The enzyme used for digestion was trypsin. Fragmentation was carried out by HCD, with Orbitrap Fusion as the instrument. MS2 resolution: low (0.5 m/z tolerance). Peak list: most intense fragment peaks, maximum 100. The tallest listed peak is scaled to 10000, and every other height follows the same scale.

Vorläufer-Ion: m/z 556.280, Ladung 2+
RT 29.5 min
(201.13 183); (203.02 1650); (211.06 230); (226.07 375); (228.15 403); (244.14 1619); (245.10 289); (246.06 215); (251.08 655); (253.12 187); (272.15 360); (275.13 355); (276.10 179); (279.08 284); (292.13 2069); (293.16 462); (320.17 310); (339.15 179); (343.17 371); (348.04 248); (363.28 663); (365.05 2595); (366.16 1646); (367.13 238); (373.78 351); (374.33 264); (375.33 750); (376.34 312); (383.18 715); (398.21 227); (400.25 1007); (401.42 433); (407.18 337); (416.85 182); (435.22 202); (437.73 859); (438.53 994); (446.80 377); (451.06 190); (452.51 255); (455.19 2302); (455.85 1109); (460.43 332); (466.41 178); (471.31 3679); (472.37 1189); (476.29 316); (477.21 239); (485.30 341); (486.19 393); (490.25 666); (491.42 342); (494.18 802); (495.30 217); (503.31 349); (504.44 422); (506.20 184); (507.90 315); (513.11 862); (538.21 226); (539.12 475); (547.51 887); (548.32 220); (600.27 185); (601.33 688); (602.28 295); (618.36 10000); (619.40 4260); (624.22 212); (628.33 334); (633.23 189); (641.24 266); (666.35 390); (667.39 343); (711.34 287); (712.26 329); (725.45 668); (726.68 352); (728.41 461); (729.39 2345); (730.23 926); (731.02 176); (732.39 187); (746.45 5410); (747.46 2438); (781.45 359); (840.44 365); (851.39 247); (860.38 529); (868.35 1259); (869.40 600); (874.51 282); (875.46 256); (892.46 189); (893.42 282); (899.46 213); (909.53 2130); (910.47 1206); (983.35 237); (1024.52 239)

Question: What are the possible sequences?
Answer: {"SDYQFARPK": "high, 99%"}

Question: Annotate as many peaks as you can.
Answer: {"203.02": "b2", "244.14": "y2", "348.04": "b3-H2O", "366.16": "b3", "367.13": "b3 isotope", "400.25": "y3", "455.19": "y7++", "471.31": "y4", "472.37": "y4 isotope", "494.18": "b4", "495.30": "b4 isotope", "547.51": "p-H2O++", "601.33": "y5-NH3", "602.28": "y5-NH3 isotope", "618.36": "y5", "619.40": "y5 isotope", "624.22": "b5-NH3", "641.24": "b5", "712.26": "b6", "729.39": "y6-NH3", "730.23": "y6-NH3 isotope", "746.45": "y6", "747.46": "y6 isotope", "851.39": "b7-NH3", "868.35": "b7", "869.40": "b7 isotope", "909.53": "y7", "910.47": "y7 isotope", "1024.52": "y8"}

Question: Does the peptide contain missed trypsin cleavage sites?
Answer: No site was missed.